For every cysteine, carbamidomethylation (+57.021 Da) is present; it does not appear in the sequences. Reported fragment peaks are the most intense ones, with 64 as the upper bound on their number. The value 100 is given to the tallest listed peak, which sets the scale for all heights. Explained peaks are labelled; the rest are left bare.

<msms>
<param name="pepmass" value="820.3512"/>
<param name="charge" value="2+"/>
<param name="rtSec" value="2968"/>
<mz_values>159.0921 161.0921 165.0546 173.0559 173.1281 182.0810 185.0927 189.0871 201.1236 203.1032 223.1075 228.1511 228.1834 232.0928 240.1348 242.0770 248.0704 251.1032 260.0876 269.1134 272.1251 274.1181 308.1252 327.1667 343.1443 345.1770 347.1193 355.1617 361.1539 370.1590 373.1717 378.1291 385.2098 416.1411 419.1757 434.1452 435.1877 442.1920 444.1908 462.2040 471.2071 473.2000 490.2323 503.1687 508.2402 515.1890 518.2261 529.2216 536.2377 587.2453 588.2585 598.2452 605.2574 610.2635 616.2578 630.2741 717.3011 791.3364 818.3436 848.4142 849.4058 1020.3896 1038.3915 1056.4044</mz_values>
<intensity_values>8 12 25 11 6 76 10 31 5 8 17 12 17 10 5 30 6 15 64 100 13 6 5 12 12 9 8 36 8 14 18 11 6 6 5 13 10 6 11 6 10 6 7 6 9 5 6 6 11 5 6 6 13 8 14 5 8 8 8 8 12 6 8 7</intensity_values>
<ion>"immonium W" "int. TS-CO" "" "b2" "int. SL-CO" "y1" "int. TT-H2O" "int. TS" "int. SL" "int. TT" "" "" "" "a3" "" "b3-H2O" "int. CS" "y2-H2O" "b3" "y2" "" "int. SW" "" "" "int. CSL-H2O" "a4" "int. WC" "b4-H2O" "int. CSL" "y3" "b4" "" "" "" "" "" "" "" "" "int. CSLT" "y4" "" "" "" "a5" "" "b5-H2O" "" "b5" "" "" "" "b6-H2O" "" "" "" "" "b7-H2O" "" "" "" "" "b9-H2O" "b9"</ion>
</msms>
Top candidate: DGSLYSWCSLTTSY
Assignment confidence: 0.99
Alternative assignments: none found
Mods: only the fixed ones
Explained intensity: 67%
Backbone bonds with an ion: 9 of 13
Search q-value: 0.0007
Neutral mass: 1638.688 Da
Termini: one end was not made by the enzyme
Residues whose order the peaks leave open: D1-G2, S6-S9

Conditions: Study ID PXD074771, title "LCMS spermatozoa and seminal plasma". organism=Equus caballus. Recorded for this sample: material: seminal plasma. Protease for the digest: trypsin. Measured on Q Exactive HF (HCD).